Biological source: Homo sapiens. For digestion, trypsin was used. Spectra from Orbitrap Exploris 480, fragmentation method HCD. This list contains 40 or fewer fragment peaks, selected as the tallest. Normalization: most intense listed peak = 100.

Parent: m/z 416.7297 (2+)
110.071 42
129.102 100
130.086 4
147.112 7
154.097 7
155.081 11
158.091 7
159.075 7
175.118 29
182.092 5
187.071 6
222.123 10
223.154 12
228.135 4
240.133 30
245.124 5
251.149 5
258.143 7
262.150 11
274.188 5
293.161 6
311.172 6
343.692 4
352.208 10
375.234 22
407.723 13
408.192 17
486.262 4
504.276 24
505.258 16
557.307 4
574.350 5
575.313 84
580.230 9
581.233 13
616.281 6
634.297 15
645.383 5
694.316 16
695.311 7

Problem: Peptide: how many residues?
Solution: Length: 7 residues.

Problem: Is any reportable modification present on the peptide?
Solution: None to report.

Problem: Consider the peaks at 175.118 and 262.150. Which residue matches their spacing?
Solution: The residue matching the gap of 87.032 is serine (S), residue mass 87.032.

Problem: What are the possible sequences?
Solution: EKAELSR (0.99)

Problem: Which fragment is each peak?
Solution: 158.09 -> y1-NH3, 175.12 -> y1, 240.13 -> b2-H2O, 245.12 -> y2-NH3, 258.14 -> b2, 262.15 -> y2, 311.17 -> b3-H2O, 343.69 -> y6-NH3²⁺, 352.21 -> y6²⁺, 375.23 -> y3, 407.72 -> parent-H2O²⁺, 486.26 -> y4-H2O, 504.28 -> y4, 557.31 -> y5-H2O, 575.31 -> y5

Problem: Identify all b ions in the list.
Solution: b2.